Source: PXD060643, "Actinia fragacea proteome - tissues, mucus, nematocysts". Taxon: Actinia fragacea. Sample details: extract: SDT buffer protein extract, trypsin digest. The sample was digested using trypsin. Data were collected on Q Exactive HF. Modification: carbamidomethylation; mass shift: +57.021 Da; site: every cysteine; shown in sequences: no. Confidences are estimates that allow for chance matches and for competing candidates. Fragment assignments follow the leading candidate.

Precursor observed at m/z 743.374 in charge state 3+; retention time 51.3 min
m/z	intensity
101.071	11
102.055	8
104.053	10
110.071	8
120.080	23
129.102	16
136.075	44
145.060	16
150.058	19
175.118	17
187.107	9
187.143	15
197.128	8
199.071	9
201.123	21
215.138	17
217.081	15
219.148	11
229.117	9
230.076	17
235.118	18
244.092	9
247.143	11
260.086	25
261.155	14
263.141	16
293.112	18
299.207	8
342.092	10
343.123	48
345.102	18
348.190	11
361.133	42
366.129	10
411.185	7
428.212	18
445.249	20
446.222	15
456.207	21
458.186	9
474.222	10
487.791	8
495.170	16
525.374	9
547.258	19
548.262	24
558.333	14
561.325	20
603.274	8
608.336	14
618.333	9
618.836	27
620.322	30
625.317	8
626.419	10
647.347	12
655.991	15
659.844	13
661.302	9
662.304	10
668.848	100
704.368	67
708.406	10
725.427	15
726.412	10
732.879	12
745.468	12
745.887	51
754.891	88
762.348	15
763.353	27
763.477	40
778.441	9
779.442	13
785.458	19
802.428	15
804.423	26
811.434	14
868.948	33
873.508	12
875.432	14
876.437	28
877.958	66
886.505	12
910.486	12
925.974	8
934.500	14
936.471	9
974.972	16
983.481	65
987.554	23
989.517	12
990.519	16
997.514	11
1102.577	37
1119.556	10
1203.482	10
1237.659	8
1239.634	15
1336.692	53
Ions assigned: 175.118 (y1 +R), 445.249 (y4 +GVN), 558.333 (y5 +I), 785.458 (y8 +GGI), 886.505 (y9 +T), 987.554 (y10 +T), 1102.577 (y11 +D), 1239.634 (y12 +H), 620.322 (y12++), 1336.692 (y13 +P), 668.848 (y13++), 704.368 (y14++ +A), 754.891 (y15++ +T), 804.423 (y16++ +V), 877.958 (y17++ +F), 934.500 (y18++ +I), 145.060 (b2 +SG), 260.086 (b3 +D), 361.133 (b4 +T), 474.222 (b5 +I), 659.844 (y13-H2O++), 745.887 (y15-H2O++), 868.948 (y17-H2O++), 343.123 (b4-H2O), 456.207 (b5-H2O), 603.274 (b6-H2O), 446.222 (a5), 187.143 (internal-TI-CO), 197.128 (internal-TI-H2O), 199.071 (internal-DT-H2O), 201.123 (internal-VT), 215.138 (internal-TI), 217.081 (internal-DT), 219.148 (internal-FV-CO), 235.118 (internal-PH), 247.143 (internal-FV), 348.190 (internal-FVT), 110.071 (H immonium), 120.080 (F immonium)
Likeliest peptide: SGDTIFVTAPHDTTGGIIGVNR
Chance of being right: 90%
Modifications: none; Chemical formula: C96H154N28O33; Share of listed intensity explained: 54%; Protein: Clathrin heavy chain (LOC116303332, A0A6P8IR16); Cleavage: one end was not made by the enzyme